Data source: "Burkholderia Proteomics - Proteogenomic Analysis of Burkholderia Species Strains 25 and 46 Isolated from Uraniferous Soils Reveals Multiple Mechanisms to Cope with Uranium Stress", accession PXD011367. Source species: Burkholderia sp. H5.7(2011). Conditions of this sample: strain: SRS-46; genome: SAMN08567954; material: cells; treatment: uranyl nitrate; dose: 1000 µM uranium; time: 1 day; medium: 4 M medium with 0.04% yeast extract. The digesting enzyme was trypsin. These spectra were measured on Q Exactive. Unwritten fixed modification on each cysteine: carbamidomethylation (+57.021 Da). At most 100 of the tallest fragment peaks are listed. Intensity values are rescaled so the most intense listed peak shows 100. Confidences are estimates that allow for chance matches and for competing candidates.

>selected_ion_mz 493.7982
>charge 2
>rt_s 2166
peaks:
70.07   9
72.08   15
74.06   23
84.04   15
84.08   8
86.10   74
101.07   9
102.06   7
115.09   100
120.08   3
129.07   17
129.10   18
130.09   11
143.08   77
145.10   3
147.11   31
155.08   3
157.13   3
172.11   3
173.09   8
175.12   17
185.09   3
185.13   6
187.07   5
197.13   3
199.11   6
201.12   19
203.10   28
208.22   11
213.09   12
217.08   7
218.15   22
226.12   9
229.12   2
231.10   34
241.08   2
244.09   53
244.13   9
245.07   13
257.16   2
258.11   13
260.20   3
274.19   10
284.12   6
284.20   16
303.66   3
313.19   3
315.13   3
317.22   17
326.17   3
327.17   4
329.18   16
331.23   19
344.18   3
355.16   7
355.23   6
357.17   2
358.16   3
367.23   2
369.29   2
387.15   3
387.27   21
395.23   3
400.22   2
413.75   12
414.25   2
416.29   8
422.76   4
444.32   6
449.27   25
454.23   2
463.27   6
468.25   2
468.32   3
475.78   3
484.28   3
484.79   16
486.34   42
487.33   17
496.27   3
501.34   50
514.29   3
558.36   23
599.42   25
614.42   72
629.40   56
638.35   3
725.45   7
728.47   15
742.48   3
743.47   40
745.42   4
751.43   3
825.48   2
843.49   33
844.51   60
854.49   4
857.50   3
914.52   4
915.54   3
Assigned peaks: none
First choice: no confident match